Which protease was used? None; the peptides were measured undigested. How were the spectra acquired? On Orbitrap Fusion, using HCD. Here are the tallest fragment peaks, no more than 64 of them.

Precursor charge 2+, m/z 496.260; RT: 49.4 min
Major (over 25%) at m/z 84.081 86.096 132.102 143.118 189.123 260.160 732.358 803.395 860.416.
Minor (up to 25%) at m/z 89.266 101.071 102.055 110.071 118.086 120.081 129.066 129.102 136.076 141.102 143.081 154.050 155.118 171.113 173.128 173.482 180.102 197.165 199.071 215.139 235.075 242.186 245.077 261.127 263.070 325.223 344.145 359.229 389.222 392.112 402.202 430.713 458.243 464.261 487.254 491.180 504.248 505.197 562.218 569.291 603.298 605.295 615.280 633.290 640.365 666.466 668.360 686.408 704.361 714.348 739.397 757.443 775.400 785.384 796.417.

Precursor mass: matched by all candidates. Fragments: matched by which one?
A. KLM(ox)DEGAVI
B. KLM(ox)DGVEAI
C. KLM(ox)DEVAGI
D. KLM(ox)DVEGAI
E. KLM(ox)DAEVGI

Option C: KLM(ox)DEVAGI.

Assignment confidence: very high, 99%
Peak assignments:
ion	m/z
y1	132.102
y2	189.123
y3	260.160
y4	359.229
y6	603.298
b2	242.186
b3	389.222
b4	504.248
b5	633.290
b6	732.358
b7	803.395
b7++	402.202
b8	860.416
b8++	430.713
y2-H2O	171.113
b3-CH4SO	325.223
b5-CH4SO	569.291
b5-H2O	615.280
b6-CH4SO	668.360
b6-H2O	714.348
b7-CH4SO	739.397
b7-H2O	785.384
b8-CH4SO	796.417
a5	605.295
a6	704.361
a7	775.400
p-CH4SO++	464.261
p-H2O++	487.254
internal AG-CO	101.071
internal AG	129.066
internal M(ox)D-CO	235.075
internal DE	245.077
internal LM(ox)	261.127
internal M(ox)D	263.070
internal DEV	344.145
internal M(ox)DE	392.112
internal M(ox)DEV	491.180
internal LM(ox)DE	505.197
imm(K-NH3)	84.081
imm(L/I)	86.096
imm(E)	102.055